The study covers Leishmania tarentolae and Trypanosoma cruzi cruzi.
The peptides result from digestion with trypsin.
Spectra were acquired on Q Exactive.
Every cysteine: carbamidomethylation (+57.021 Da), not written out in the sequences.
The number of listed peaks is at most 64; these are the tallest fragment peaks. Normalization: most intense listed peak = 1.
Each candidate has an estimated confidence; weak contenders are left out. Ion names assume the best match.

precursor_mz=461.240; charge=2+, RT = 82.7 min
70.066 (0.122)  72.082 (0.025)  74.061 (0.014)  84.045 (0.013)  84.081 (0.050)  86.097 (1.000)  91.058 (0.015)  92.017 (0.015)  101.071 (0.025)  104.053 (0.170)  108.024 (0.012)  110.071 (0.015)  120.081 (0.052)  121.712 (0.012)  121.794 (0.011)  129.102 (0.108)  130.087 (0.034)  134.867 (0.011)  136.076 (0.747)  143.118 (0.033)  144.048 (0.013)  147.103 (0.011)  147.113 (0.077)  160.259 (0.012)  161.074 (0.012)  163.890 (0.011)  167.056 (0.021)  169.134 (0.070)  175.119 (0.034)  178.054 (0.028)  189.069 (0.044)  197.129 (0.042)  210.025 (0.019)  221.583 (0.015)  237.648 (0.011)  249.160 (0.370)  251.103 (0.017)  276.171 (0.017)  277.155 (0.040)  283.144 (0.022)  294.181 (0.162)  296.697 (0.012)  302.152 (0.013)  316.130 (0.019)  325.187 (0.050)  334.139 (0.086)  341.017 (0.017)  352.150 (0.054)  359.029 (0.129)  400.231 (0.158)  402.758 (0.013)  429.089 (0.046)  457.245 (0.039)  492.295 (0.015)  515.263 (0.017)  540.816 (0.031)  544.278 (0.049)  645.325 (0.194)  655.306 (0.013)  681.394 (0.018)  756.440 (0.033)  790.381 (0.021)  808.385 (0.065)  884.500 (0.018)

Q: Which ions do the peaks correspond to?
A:
147.113 y(1) +K
294.181 y(2) +F
457.245 y(3) +Y
544.278 y(4) +S
645.325 y(5) +T
808.385 y(6) +Y
277.155 b(2) +LY
129.102 y(1)-18
130.087 y(1)-17
276.171 y(2)-18
790.381 y(6)-18
249.160 a(2)
251.103 internal-SY
334.139 internal-YTS-18
352.150 internal-YTS
74.061 immonium T
84.081 immonium K-17
86.097 immonium L/I
120.081 immonium F
136.076 immonium Y

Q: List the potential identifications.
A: LYTSYFK [99%]